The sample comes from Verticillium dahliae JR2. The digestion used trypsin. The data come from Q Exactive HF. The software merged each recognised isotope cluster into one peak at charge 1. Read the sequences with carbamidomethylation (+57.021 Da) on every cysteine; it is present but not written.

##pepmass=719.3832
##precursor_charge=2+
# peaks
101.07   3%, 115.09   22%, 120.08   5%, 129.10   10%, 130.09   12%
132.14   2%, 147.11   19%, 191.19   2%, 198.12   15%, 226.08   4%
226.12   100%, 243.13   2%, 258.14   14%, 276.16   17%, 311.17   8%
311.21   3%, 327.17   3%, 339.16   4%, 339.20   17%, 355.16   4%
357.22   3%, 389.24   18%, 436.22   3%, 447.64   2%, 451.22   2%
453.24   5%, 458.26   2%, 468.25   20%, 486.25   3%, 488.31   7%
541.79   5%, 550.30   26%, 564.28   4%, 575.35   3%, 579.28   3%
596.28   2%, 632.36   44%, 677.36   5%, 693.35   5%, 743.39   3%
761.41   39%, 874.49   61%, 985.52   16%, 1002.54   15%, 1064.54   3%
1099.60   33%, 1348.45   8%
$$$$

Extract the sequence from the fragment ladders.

At charge 2+, a precursor m/z of 719.3832 gives a neutral mass of 1436.752 Da.

y ladder (C-terminus first), start = water + proton (19.018):
y1 147.11: +128.09 = K
y2 276.16: +129.05 = E
y3 389.24: +113.08 = L/I
y4 488.31: +99.07 = V
y5 575.35: +87.04 = S
y6 632.36: +57.01 = G
y7 761.41: +129.05 = E
y8 874.49: +113.08 = L/I
y9 1002.54: +128.05 = Q
y10 1099.60: +97.06 = P
Whole peptide (MH+) minus the last y ion: 338.16 = a gap that this step does not resolve

From the N-terminus, the b series, with one proton (1.007) as its origin:
b? 226.08: +225.07 = a gap that this step does not resolve
b? 339.16: +113.08 = L/I
b? 436.22: +97.06 = P
b? 564.28: +128.06 = Q
b? 677.36: +113.08 = L/I

From these steps alone: [225.07]LPQLEGSVLEK. I and L are not distinguished.

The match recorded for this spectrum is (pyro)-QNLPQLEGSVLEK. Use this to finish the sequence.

Gap 225.07 -> (pyro)-QN (225.075)
Total: 1436.751 Da calculated, 1436.752 Da from the precursor.

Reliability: high
Identified fragments: 226.12 (int PQ), 874.49 (y_8), 632.36 (y_6), 761.41 (y_7), 1099.60 (y_10), 550.30 (y_10(2+)), 468.25 (int PQLE), 147.11 (y_1), 389.24 (y_3), 276.16 (y_2), 339.20 (int LPQ), 985.52 (y_9-NH3), 1002.54 (y_9), 198.12 (int PQ-CO), 258.14 (y_2-H2O), 130.09 (y_1-NH3), 129.10 (y_1-H2O), 311.17 (a_3), 488.31 (y_4), 541.79 (y_10-NH3(2+)), 453.24 (int NLPQ), 677.36 (b_6), 226.08 (b_2), 339.16 (b_3), 564.28 (b_5), 743.39 (y_7-H2O), 575.35 (y_5), 436.22 (b_4), 101.07 (immonium Q), 243.13 (int LE)